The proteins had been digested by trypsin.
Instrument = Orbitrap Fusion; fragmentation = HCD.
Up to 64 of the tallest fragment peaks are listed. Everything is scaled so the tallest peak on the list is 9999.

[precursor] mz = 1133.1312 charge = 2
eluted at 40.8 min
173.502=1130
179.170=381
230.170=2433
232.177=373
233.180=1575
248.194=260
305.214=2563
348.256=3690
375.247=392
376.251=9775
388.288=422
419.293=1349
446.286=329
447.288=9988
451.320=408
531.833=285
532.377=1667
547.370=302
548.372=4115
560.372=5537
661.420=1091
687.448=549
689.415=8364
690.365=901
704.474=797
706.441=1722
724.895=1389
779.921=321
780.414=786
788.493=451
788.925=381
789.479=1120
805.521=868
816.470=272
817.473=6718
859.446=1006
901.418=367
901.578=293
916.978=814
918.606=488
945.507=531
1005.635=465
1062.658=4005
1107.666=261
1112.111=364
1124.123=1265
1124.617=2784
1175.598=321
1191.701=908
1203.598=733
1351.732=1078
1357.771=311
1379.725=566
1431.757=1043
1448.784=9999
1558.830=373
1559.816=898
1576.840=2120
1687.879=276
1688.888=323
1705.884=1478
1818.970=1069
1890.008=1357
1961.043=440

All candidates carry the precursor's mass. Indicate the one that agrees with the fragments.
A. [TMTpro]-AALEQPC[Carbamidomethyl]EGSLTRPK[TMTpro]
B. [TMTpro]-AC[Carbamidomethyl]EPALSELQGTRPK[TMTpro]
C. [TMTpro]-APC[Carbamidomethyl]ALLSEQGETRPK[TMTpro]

Answer: A, [TMTpro]-AALEQPC[Carbamidomethyl]EGSLTRPK[TMTpro]. Match counts for b and y ions: 25 for A, 8 for B and 10 for C.

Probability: 99%
Assignments: 305.214 whole tag, 348.256 a1, 376.251 b1, 419.293 a2, 447.288 b2, 451.320 y1, 531.833 y7(2+), 532.377 a3, 548.372 y2, 560.372 b3, 661.420 a4, 687.448 y3-17, 689.415 b4, 704.474 y3, 724.895 y10(2+), 779.921 y11-18(2+), 780.414 y11-17(2+), 788.493 y4-17, 788.925 y11(2+), 789.479 a5, 805.521 y4, 817.473 b5, 859.446 b13(2+), 901.578 y5-17, 918.606 y5, 945.507 y14(2+), 1005.635 y6, 1062.658 y7, 1124.123 precursor-18(2+), 1124.617 precursor-17(2+), 1175.598 a8, 1191.701 y8, 1203.598 b8, 1351.732 y9, 1431.757 y10-17, 1448.784 y10, 1558.830 y11-18, 1559.816 y11-17, 1576.840 y11, 1687.879 y12-18, 1688.888 y12-18 isotope, 1705.884 y12, 1818.970 y13, 1890.008 y14